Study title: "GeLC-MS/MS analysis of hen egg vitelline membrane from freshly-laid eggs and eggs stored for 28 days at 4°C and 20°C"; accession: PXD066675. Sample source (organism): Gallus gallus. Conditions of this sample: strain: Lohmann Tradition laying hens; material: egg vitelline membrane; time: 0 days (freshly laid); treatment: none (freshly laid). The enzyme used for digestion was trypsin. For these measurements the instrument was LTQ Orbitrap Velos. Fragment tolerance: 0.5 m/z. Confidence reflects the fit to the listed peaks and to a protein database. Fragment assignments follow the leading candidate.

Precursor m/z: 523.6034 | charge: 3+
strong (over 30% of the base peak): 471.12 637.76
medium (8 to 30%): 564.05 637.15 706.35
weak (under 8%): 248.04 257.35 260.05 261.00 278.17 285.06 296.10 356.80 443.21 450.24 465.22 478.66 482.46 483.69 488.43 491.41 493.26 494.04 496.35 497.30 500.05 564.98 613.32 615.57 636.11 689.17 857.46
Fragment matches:
m/z 857.46: y7
m/z 564.05: y9^2+
m/z 637.76: y10^2+
m/z 706.35: y11^2+
m/z 471.12: y11^3+
m/z 500.05: y12^3+
m/z 296.10: b3
m/z 443.21: b4
m/z 356.80: b6^2+
m/z 278.17: b3-H2O
Sequences that fit:
1) ASHFIRPFYSTSR, near certain, 99%
Mods: none
Monoisotopic mass: 1567.7896 Da
Precursor mass error: -0.8 ppm
Explained intensity: 82%
Organism: Gallus gallus
Measured neutral mass: 1567.788 Da
Residues the ladder does not order: I5-R6, P7-R13